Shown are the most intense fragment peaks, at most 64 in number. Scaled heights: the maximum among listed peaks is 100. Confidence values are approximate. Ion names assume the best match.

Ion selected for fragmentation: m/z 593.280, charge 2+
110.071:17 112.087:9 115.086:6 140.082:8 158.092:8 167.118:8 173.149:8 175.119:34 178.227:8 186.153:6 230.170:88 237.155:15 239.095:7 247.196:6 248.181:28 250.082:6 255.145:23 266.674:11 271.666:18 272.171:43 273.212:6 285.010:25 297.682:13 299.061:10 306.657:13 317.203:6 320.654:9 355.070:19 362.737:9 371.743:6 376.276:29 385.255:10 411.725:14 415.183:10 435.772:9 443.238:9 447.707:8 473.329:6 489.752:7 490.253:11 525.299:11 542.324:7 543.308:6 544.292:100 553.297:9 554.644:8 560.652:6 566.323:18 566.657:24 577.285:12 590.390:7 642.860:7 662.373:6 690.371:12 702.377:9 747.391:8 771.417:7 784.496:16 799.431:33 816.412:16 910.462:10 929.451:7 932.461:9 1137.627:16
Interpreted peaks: y1 (175.119) | y2 (272.171) | b2 (490.253) | b3 (577.285) | b4 (690.371) | b5 (747.391) | y1-17 (158.092) | y2-17 (255.145) | b6-98 (816.412) | a4 (662.373) | parent-98^2 (544.292) | Imm-R-17 (112.087) | whole tag (230.170)
Top hit: [TMT6plex]-MESLGS[Phospho]PR
Probability: 99%
Runners-up: none
Modified residues: a TMT 6/10/11-plex tag on the N-terminus and phosphorylation on S6
Monoisotopic mass: 1184.5464 Da

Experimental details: The sample under study is from Mus musculus. Conditions of this sample: strain: mouse embryonic fibroblasts; material: cells; medium: 25 mM glucose medium; extract: Fe-NTA phosphopeptide enrichment; mixed genotypes: IRE1 knockout and IRE1 knockout with IRE1-HA re-expression. Enzyme used for proteolysis: trypsin. These are HCD spectra acquired on Orbitrap Fusion Lumos.